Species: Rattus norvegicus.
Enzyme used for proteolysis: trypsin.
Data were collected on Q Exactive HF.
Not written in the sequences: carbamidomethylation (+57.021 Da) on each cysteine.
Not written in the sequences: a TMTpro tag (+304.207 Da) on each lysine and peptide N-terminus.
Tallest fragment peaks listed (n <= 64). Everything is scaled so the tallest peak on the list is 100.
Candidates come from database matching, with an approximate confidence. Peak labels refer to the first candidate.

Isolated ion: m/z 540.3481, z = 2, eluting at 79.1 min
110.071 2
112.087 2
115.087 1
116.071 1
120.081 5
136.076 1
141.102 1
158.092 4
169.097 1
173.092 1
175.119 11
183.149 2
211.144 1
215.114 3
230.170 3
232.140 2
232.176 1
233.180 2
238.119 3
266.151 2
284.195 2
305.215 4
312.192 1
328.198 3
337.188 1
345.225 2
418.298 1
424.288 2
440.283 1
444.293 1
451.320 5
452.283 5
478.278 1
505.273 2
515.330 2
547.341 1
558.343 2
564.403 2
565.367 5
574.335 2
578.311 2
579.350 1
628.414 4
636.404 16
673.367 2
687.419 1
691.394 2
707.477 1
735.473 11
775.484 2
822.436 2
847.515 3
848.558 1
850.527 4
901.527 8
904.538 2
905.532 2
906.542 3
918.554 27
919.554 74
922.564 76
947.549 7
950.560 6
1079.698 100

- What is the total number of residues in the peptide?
  Its length is 7 residues.

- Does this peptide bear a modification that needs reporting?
  None.

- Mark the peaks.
  175.119 = y1, 232.140 = y2, 345.225 = y3, 444.293 = y4, 515.330 = y5, 628.414 = y6, 452.283 = b1, 565.367 = b2, 636.404 = b3, 735.473 = b4, 848.558 = b5, 158.092 = y1-17, 215.114 = y2-17, 328.198 = y3-17, 424.288 = a1, 707.477 = a4, 112.087 = imm R-17, 120.081 = imm F, 305.215 = whole tag

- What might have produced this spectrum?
  FLAVLGR
Assignment confidence: 0.99
Other possibilities: -

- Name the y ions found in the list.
  y1, y2, y3, y4, y5 and y6.

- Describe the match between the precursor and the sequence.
  Theoretical m/z = 540.3485, thus error = -0.7 ppm.

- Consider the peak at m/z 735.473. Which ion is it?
  m/z 735.473 is b4: the first 4 residues (FLAV), charge 1+.

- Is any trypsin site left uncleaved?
  No.